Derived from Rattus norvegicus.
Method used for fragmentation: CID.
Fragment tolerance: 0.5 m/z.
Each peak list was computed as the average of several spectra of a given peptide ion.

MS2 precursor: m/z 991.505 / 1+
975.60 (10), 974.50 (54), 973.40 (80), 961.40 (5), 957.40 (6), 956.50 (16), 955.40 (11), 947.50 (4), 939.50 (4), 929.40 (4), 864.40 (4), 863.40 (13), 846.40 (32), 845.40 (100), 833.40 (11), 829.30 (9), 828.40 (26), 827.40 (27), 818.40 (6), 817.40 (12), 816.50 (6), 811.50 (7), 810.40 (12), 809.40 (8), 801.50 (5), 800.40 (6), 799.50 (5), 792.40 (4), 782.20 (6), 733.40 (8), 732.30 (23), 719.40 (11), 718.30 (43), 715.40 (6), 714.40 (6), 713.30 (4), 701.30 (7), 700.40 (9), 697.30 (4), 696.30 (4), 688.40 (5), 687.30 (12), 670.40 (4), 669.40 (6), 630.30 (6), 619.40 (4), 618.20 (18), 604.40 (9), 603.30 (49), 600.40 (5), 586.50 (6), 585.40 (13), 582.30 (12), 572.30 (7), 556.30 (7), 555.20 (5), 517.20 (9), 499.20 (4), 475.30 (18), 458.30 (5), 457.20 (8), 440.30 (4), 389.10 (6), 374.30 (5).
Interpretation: SADDKTNIK
How sure: 0.99
Modifications: none
Chemical formula: C40H70N12O17
Organism: Rattus norvegicus
Peak labels:
- 457.20: y4-H2O
- 475.30: y4
- 499.20: b5-H2O
- 517.20: b5
- 585.40: y5-H2O
- 586.50: y5-H2O M+1
- 603.30: y5
- 604.40: y5 M+1
- 618.20: b6
- 700.40: y6-H2O
- 718.30: y6
- 719.40: y6 M+1
- 732.30: b7
- 733.40: b7 M+1
- 817.40: a8
- 827.40: b8-H2O
- 833.40: y7
- 845.40: b8
- 846.40: b8 M+1
- 973.40: precursor-H2O